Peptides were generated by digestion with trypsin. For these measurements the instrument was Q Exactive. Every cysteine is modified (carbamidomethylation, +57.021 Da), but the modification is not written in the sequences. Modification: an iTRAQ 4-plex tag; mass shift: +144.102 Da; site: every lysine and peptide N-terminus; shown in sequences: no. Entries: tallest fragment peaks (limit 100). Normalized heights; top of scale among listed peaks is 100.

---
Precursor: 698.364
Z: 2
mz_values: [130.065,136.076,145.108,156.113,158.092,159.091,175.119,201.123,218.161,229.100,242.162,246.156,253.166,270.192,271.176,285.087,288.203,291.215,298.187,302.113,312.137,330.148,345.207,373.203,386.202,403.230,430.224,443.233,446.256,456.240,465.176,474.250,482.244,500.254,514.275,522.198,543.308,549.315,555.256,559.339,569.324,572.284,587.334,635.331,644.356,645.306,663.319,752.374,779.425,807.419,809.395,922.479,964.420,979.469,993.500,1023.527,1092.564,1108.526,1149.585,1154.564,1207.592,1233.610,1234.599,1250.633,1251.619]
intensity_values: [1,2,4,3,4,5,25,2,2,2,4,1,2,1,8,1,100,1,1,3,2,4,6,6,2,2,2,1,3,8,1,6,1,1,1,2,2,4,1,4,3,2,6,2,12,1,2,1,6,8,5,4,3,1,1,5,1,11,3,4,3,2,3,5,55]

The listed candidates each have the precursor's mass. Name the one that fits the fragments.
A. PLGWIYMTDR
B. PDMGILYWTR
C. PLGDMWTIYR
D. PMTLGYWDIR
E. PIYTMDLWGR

PMTLGYWDIR, candidate D.

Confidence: 99%
Peaks accounted for: 136.08 [Imm-Y], 145.11 [tag ion], 158.09 [y1-NH3], 159.09 [Imm-W], 175.12 [y1], 242.16 [b1], 270.19 [y2-H2O], 271.18 [y2-NH3], 288.20 [y2], 302.11 [int WD], 345.21 [a2], 373.20 [b2], 386.20 [y3-NH3], 403.23 [y3], 446.26 [a3], 456.24 [b3-H2O], 465.18 [int YWD], 474.25 [b3], 522.20 [int GYWD], 559.34 [a4], 569.32 [b4-H2O], 572.28 [y4-NH3], 587.33 [b4], 644.36 [b5], 752.37 [y5], 779.43 [a6], 807.42 [b6], 809.40 [y6], 922.48 [y7], 993.50 [b7], 1023.53 [y8], 1108.53 [b8], 1154.56 [y9]